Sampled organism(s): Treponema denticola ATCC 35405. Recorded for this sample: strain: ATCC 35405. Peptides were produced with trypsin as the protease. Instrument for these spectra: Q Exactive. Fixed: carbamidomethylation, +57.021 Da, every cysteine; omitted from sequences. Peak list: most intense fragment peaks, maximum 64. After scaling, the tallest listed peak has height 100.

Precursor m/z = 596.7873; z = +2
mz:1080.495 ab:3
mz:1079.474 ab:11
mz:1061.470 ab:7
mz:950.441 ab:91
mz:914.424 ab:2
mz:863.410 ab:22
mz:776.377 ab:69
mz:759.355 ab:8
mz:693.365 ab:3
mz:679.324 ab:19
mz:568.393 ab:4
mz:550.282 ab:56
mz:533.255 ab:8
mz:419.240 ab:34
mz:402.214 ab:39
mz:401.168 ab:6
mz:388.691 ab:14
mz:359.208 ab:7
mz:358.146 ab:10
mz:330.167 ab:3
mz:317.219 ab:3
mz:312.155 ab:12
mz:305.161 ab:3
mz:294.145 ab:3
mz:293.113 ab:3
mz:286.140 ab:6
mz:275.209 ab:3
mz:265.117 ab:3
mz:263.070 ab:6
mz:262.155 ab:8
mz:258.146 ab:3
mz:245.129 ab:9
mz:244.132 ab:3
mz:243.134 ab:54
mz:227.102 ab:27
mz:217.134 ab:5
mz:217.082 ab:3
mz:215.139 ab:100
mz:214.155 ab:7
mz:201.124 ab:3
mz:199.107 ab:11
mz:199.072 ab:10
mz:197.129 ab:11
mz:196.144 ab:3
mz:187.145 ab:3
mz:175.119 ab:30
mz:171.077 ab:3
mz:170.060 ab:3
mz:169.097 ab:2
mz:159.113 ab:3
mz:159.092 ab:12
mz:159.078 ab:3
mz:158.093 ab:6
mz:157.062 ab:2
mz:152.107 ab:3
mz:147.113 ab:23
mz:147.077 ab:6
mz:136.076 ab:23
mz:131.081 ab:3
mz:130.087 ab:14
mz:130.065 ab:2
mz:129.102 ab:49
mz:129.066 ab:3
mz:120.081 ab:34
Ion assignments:
| m/z | ion |
|---|---|
| 175.119 | y1 +R |
| 419.240 | y3 +PF |
| 550.282 | y4 +M |
| 679.324 | y5 +E |
| 776.377 | y6 +P |
| 388.691 | y6^2 |
| 863.410 | y7 +S |
| 950.441 | y8 +S |
| 1079.474 | y9 +E |
| 243.134 | b2 +LE |
| 330.167 | b3 +S |
| 158.093 | y1-NH3 |
| 305.161 | y2-NH3 |
| 402.214 | y3-NH3 |
| 533.255 | y4-NH3 |
| 759.355 | y6-NH3 |
| 1061.470 | y9-H2O |
| 312.155 | b3-H2O |
| 215.139 | a2 |
| 199.072 | internal-ES-H2O |
| 199.107 | internal-PE-CO |
| 217.082 | internal-ES |
| 217.134 | internal-PF-CO |
| 227.102 | internal-PE |
| 245.129 | internal-PF |
| 358.146 | internal-PEM |
| 401.168 | internal-ESSP |
| 120.081 | immonium F |
Interpretation: LESSPEMPFR (prob. 99%)
PTMs: none; Cleavages seen: 8 of 9; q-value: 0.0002; Source protein: Alpha-2-macroglobulin family protein (TDE_2137, Q73KT0); Location: 258-267; Organism: Treponema denticola; Neutral mass: 1191.560 Da; Stretches of unproven order: P8-F9